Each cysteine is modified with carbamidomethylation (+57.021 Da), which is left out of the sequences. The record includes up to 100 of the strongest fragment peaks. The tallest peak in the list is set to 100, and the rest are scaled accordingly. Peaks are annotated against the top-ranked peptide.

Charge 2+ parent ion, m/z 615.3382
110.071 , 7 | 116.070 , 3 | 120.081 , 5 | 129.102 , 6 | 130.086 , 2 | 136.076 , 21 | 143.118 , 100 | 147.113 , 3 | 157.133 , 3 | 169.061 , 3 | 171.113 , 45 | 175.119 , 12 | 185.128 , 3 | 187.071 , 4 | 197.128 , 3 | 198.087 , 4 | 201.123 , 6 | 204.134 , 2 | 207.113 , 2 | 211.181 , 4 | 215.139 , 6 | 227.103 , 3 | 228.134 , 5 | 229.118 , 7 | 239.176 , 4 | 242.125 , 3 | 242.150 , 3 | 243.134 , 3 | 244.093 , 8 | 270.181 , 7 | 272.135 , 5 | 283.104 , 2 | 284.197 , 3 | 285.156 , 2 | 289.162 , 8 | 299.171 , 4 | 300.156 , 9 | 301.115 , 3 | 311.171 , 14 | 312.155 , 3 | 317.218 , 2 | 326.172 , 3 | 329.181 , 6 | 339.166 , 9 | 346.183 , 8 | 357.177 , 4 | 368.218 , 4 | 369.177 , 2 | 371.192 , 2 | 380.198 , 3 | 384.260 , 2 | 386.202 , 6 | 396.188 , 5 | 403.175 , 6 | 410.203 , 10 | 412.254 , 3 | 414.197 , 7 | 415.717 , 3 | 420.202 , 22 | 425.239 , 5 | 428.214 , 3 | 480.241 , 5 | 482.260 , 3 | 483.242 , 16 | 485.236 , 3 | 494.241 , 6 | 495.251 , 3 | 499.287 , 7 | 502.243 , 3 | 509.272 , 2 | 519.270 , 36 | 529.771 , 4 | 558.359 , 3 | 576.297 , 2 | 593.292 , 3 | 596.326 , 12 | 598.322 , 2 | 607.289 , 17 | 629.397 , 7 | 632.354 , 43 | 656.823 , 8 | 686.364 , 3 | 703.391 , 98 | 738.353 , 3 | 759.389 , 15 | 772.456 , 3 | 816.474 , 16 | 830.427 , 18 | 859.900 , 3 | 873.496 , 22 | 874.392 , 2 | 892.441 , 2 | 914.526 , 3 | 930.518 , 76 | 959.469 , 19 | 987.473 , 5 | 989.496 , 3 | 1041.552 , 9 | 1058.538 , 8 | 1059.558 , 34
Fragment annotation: 175.119 = y1 +R | 289.162 = y2 +N | 420.202 = y3 +M | 519.270 = y4 +V | 632.354 = y5 +L | 703.391 = y6 +A | 816.474 = y7 +I | 873.496 = y8 +G | 930.518 = y9 +G | 1059.558 = y10 +E | 171.113 = b2 +GL | 300.156 = b3 +E | 357.177 = b4 +G | 414.197 = b5 +G | 598.322 = b7 +IA | 272.135 = y2-NH3 | 403.175 = y3-NH3 | 502.243 = y4-NH3 | 686.364 = y6-NH3 | 1041.552 = y10-H2O | 339.166 = b4-H2O | 396.188 = b5-H2O | 509.272 = b6-H2O | 143.118 = a2 | 329.181 = a4 | 386.202 = a5 | 157.133 = int(IA-CO) | 169.061 = int(EG-H2O) | 185.128 = int(IA) | 187.071 = int(EG) | 215.139 = int(LE-CO) | 228.134 = int(GGI) | 242.150 = int(GIA) | 243.134 = int(LE) | 244.093 = int(EGG) | 284.197 = int(ALV) | 299.171 = int(GGIA)
Sequence: GLEGGIALVMNR (confidence 0.99)
Elemental formula: C52H92N16O16S
Error: +1.7 ppm
Matched intensity: 64%
Backbone bonds with an ion: 10 of 11
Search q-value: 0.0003
Neutral mass: 1228.662 Da
Residues the ladder does not order: G1-L2

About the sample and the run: The proteins underwent trypsin digestion. The instrument in this experiment was Orbitrap Exploris 480; ions were fragmented by HCD.